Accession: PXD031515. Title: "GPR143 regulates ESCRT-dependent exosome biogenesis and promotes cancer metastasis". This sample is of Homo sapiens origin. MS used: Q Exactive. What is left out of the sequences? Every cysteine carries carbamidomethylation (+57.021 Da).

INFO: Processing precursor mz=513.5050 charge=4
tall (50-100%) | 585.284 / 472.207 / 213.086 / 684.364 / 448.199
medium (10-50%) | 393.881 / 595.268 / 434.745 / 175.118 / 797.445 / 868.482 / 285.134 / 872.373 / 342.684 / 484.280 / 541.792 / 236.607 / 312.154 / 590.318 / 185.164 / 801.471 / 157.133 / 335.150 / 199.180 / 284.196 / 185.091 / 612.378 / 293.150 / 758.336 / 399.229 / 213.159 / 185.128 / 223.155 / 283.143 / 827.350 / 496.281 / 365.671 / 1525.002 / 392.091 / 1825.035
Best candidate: YFHFYNPDVALVLHCR
Reliability: 99%
PTMs: only the fixed ones | Elemental formula: C97H135N25O23S | Share of listed intensity explained: 79% | Bond coverage: 13 of 15 | From protein: Spatacsin (SPG11, Q96JI7) | Position in protein: 1900-1915 | Species: Homo sapiens | Measured neutral mass: 2049.991 Da
Fragment annotation: 157.133 AL-CO internal, 175.118 y(1), 185.091 PD-CO internal, 185.128 AL internal, 185.164 LV-CO internal, 213.086 PD internal, 213.159 LV internal, 236.607 y(3) 2+, 283.143 a(2), 284.196 VAL internal, 285.134 FH internal, 293.150 y(4) 2+, 312.154 PDV internal, 335.150 y(2), 342.684 y(5) 2+, 393.881 y(10) 3+, 399.229 y(6) 2+, 434.745 y(7) 2+, 448.199 b(3), 472.207 y(3), 484.280 y(8) 2+, 496.281 PDVAL internal, 541.792 y(9) 2+, 590.318 y(10) 2+, 595.268 b(4), 684.364 y(5), 758.336 b(5), 797.445 y(6), 868.482 y(7), 872.373 b(6)